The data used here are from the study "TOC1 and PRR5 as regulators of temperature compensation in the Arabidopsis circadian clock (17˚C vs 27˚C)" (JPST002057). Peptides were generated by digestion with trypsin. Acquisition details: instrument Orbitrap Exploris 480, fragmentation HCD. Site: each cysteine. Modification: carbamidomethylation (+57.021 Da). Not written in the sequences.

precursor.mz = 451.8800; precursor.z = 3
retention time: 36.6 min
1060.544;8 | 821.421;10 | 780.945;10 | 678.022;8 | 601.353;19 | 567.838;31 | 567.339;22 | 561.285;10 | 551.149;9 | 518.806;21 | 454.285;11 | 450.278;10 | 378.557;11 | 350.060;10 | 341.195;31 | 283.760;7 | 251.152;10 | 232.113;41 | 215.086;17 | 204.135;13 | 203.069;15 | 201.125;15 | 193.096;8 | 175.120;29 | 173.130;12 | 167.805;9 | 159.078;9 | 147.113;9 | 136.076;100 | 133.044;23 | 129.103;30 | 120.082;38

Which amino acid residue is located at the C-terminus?
K = lysine.

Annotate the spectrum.
147.113 (y1) | 204.135 (y2) | 341.195 (y3) | 454.285 (y4) | 601.353 (y5) | 821.421 (y7) | 129.103 (y1-H2O) | 133.044 (a1) | 232.113 (a2) | 203.069 (SD internal) | 251.152 (IH internal) | 561.285 (YFIH internal) | 120.082 (imm F) | 136.076 (imm Y)

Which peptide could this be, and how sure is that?
#1 CVSDAGYFIHGK [firm, 99%]

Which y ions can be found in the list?
y1, y2, y3, y4, y5 and y7.

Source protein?
Pectin acetylesterase 11 (PAE11, Q9FH82), residues 196 to 207 (shared; other genes: 6).